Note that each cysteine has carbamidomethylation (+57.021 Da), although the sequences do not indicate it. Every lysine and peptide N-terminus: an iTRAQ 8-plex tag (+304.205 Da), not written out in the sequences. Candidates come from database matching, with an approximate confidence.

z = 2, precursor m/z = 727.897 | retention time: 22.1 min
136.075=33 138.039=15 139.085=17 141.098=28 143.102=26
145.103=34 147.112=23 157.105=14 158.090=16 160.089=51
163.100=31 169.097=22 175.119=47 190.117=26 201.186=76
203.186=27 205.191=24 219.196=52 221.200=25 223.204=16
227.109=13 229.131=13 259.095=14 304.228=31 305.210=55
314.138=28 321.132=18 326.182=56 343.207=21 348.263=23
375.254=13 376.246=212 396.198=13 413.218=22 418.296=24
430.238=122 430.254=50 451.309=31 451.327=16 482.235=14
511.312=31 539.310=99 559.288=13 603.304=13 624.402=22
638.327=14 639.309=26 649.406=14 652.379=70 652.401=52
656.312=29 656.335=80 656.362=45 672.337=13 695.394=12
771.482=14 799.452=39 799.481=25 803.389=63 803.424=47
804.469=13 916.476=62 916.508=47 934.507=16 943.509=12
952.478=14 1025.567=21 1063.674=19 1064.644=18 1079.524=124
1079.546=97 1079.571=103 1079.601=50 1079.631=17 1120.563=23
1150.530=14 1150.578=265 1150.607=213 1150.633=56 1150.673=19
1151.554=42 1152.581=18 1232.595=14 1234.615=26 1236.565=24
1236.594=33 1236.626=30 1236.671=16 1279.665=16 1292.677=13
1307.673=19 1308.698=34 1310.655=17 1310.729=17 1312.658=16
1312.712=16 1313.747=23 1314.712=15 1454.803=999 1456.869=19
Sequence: AYLFPESPAR (confidence 0.99)
Modifications: only the fixed ones; Calculated monoisotopic mass: 1453.7872 Da; Explained intensity: 26%; Bond coverage: 8 of 9; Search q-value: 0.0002; Organism: Arachis hypogaea; Residues whose order the peaks leave open: P8-A9
Ions assigned: 376.25 [b1] | 430.24 [y4] | 539.31 [b2] | 1079.55 [y9] | 656.34 [y6] | 803.39 [y7] | 916.48 [y8] | 326.18 [y3-NH3] | 305.21 [cleaved tag] | 652.40 [b3] | 175.12 [y1] | 799.45 [b4] | 136.08 [imm Y] | 511.31 [a2] | 639.31 [y6-NH3] | 413.22 [y4-NH3] | 624.40 [a3] | 343.21 [y3] | 1025.57 [b6] | 158.09 [y1-NH3] | 638.33 [y6-H2O] | 559.29 [y5] | 229.13 [y2-NH3]

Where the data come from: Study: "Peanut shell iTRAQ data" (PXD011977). The sample was sourced from Arachis hypogaea. Conditions of this sample: run type: fraction series; material: shell; extract: high-pH reversed-phase peptide fraction; itraq channels: mixed treatment conditions. The proteins had been digested by trypsin. Acquisition instrument: TripleTOF 5600.